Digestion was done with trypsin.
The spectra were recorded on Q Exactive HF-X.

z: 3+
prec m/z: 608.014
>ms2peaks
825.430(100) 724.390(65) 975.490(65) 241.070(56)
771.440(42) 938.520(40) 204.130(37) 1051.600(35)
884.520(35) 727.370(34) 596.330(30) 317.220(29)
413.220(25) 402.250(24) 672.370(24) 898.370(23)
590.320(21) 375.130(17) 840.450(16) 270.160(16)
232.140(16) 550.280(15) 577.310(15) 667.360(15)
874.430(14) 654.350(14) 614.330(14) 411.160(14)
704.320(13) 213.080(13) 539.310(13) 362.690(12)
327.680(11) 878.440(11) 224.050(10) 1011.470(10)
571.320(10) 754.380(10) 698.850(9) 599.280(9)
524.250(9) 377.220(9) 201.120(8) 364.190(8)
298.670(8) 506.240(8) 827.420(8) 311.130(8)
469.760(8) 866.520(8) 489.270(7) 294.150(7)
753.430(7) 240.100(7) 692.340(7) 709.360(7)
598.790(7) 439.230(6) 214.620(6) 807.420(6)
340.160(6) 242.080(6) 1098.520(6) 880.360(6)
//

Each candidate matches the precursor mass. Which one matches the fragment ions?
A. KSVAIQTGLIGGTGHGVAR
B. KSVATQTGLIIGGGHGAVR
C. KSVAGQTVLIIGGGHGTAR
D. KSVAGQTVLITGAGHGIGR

D.

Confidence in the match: 99%
Interpreted peaks: 232.140 = y2, 402.250 = y4, 539.310 = y5, 270.160 = y5 2+, 596.330 = y6, 298.670 = y6 2+, 667.360 = y7, 724.390 = y8, 362.690 = y8 2+, 825.430 = y9, 413.220 = y9 2+, 938.520 = y10, 469.760 = y10 2+, 1051.600 = y11, 571.320 = b6, 672.370 = b7, 771.440 = b8, 884.520 = b9, 807.420 = y9-H2O, 654.350 = b7-H2O, 327.680 = b7-H2O 2+, 753.430 = b8-H2O, 377.220 = b8-H2O 2+, 866.520 = b9-H2O